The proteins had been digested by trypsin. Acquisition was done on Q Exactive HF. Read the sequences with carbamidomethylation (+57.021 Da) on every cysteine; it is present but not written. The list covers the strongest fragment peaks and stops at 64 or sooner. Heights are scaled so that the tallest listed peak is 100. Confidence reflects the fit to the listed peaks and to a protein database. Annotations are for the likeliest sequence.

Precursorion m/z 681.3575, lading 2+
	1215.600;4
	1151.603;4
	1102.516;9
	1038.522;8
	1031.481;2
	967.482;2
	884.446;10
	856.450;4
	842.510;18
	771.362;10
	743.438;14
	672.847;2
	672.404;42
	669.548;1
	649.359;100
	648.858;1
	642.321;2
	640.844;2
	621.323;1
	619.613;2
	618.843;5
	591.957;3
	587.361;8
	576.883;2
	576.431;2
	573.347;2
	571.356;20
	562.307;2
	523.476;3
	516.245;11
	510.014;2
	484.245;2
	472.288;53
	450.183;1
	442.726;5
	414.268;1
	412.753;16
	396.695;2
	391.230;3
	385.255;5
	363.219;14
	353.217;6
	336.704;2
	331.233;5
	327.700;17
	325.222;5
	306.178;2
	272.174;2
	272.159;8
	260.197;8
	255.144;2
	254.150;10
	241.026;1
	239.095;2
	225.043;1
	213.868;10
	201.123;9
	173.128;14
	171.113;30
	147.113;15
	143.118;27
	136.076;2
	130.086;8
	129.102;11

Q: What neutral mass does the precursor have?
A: Evaluating 2 × (m/z − 1.00728) gives 1360.700 Da.

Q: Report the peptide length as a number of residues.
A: 11 residues.

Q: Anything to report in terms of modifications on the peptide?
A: Yes, it has oxidation on M8.

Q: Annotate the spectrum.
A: 649.359 is p-CH4SO²⁺ | 147.113 is y1 | 129.102 is y1-H2O | 516.245 is b8²⁺ | 771.362 is b6 | 884.446 is b7 | 1102.516 is b9 | 130.086 is y1-NH3 | 260.197 is y2 | 1038.522 is b9-CH4SO | 442.726 is b7²⁺ | 331.233 is y3 | 856.450 is a7 | 1151.603 is b10-CH4SO | 1215.600 is b10 | 1031.481 is b8 | 967.482 is b8-CH4SO | 642.321 is b5 | 672.847 is p-NH3²⁺ | 414.268 is y4-CH4SO

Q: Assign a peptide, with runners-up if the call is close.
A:
#1 RQVEEEIM(+15.99)ALK, firm

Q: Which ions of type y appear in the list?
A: y1, y2 and y3.

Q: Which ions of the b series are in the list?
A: b5, b6, b7, b8, b9 and b10.

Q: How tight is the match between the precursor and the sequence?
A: The expected m/z is 681.3583, making the error -1.2 ppm.

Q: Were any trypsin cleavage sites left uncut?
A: The chain stayed uncut after R1, which makes 1.